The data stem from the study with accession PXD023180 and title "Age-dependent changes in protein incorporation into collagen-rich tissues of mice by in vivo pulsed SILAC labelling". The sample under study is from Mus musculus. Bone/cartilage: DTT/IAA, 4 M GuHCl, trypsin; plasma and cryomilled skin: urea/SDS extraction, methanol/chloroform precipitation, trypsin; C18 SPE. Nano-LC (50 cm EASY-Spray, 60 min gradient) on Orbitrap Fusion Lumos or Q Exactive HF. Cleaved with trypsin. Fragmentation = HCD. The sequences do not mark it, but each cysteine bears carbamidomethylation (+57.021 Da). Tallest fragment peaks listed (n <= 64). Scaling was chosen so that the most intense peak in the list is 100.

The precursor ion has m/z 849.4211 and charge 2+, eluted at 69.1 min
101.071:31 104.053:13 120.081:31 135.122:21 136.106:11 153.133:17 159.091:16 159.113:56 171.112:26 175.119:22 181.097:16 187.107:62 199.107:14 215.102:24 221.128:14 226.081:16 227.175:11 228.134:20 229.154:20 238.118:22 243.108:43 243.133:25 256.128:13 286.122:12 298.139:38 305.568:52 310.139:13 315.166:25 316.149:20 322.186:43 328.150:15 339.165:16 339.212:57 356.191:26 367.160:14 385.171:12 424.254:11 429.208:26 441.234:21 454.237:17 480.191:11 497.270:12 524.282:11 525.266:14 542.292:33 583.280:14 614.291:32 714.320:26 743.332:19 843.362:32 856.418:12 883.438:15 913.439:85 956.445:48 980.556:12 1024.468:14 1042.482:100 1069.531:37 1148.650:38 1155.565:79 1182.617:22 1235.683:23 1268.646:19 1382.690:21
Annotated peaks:
153.133	y1
339.212	y2
454.237	y3
583.280	y4
714.320	y5
843.362	y6
956.445	y7
1069.531	y8
1182.617	y9
286.122	b3
135.122	y1-H2O
136.106	y1-NH3
322.186	y2-NH3
238.118	internal GPT-H2O
256.128	internal GPT
310.139	internal PTE-H2O
328.150	internal PTE
385.171	internal GPTE
441.234	internal PTEL
104.053	imm M
159.091	imm W
Top candidate: MGPTELLIEMEDWK[Label:13C(6)]
How sure: probable
Formula: C69[13C]6H118N16O24S2 | Precursor mass error: +7.6 ppm | Share of listed intensity explained: 28% | Cleavages seen: 10 of 13 | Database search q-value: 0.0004 | Taxon: Mus musculus | Measured neutral mass: 1696.828 Da